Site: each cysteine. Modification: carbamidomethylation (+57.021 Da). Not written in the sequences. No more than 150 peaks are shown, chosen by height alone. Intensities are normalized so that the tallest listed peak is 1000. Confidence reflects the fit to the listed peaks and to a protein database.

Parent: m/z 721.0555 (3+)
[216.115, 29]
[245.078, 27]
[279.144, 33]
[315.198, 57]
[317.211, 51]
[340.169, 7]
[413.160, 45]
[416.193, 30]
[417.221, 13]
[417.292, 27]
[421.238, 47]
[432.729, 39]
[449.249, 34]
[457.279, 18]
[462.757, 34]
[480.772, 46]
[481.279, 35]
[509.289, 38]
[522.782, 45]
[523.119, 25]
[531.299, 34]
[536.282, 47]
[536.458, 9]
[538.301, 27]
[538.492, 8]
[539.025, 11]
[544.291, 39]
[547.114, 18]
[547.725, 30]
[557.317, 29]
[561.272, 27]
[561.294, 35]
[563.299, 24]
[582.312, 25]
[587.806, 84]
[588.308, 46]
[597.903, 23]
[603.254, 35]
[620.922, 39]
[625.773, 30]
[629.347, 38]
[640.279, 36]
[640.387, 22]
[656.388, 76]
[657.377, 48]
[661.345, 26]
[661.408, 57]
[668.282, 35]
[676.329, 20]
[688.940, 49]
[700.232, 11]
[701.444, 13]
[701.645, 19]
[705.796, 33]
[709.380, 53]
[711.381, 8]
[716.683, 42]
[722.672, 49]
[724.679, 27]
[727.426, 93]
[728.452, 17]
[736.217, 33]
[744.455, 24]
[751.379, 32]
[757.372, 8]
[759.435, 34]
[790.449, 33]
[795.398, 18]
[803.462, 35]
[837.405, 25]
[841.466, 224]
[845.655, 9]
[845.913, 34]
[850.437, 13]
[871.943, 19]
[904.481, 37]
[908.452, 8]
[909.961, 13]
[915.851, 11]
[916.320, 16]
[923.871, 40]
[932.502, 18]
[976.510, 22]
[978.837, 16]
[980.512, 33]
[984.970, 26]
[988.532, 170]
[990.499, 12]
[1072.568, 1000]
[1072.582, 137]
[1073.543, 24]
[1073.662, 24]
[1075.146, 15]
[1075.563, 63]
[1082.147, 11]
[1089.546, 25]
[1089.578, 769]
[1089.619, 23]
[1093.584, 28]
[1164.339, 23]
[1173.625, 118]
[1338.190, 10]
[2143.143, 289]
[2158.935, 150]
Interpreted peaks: [(245.078, "internal DE"), (421.238, "b(8)++"), (457.279, "internal PFVI"), (481.279, "internal PVVAN"), (536.282, "b(10)-H2O++"), (557.317, "b(5)"), (629.347, "b(12)++"), (656.388, "b(6)"), (727.426, "b(7)"), (751.379, "b(14)++"), (841.466, "b(8)"), (904.481, "y(8)"), (988.532, "b(9)"), (1072.568, "y(10)"), (1089.578, "b(10)"), (1173.625, "y(11)")]
Likeliest peptide: FGRPVVANFTPADEPFVIGK, probability 0.90
Molecular formula: C102H153N25O27
Calculated mass: 2160.1368 Da
Mass error: +3.7 ppm
Bond coverage: 8 of 19
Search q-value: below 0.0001
Source protein: Transketolase (SAMN05444388_10327, A0A1M5KEY9)
Protein positions: 168-187
Taxon: Flavobacterium johnsoniae

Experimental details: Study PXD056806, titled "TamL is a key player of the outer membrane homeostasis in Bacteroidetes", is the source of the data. The sample derives from Flavobacterium johnsoniae. Experimental condition: medium: CYE medium. Digestion protease: trypsin. The spectra were recorded on timsTOF Pro.